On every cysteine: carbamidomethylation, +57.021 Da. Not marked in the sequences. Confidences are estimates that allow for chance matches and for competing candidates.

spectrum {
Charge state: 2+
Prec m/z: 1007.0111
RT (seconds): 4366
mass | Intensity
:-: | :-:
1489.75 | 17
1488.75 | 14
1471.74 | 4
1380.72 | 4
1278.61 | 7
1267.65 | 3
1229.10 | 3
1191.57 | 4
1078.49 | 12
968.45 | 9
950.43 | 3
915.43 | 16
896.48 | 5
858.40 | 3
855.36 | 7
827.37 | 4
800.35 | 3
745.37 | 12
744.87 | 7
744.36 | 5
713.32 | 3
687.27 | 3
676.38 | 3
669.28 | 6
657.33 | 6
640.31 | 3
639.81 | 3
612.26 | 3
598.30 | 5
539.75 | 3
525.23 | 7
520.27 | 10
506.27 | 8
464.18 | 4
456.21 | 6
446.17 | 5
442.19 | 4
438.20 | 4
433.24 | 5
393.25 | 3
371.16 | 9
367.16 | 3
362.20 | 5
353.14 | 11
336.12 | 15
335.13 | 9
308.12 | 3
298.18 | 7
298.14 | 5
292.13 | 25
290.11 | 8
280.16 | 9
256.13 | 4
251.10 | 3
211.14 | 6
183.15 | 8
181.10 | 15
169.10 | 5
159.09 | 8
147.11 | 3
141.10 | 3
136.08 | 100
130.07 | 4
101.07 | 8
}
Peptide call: TGPEAILELEHM(+15.99)GLPFSR
Confidence: 60%
Alternative assignments: none
Peaks accounted for: 506.27 [y_4], 676.38 [y_6], 256.13 [b_3], 456.21 [b_5], 896.48 [y_8-CH4SO], 1267.65 [y_11-CH4SO], 657.33 [y_11-H2O++], 1380.72 [y_12-CH4SO], 367.16 [b_4-H2O], 438.20 [b_5-H2O], 1489.75 [b_14-H2O], 745.37 [b_14-H2O++]

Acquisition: Enzymatic digestion was performed using trypsin. Precursors were fragmented using HCD; instrument: Q Exactive HF.